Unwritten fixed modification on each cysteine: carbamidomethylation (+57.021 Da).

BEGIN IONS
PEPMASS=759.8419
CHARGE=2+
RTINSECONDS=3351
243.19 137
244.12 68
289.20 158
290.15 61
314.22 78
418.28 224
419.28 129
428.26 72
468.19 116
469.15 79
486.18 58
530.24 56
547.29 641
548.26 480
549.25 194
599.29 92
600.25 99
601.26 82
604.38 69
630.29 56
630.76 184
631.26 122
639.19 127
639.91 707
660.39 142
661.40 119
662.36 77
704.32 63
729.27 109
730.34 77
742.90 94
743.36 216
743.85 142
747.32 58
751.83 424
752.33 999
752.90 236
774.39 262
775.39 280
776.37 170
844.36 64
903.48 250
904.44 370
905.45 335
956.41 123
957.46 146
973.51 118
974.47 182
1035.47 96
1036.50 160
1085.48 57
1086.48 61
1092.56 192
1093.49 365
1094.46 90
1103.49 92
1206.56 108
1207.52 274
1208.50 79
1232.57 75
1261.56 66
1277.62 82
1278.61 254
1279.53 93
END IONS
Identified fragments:
243.19	b2
289.20	y2
314.22	b3
418.28	y3
428.26	b4
468.19	b5-NH3
530.24	y4-NH3
547.29	y4
599.29	b6-NH3
660.39	y5
751.83	precursor-NH3^2
774.39	y6
903.48	y7
Possible sequences:
1) LEANGMENIEENR: secure
Modified residues: none
Formula: C60H99N19O25S
Monoisotopic mass: 1517.6780 Da
Bond coverage: 9 of 12
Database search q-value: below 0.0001
From protein: Fructose-bisphosphate aldolase (AB1Y20_009812, A0AB34K5M0)
Residues: 75-87
Species: Prymnesium parvum

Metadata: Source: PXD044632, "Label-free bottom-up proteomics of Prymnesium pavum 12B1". Taxonomy: Prymnesium parvum. Sample details: strain: 12B1; material: lyophilized cell pellet; extract: tryptic peptides (urea/SDS lysate). The proteins underwent trypsin digestion. For these measurements the instrument was Orbitrap Fusion and fragmentation was done by CID. Fragments were measured at unit resolution, so match them within 0.5 m/z.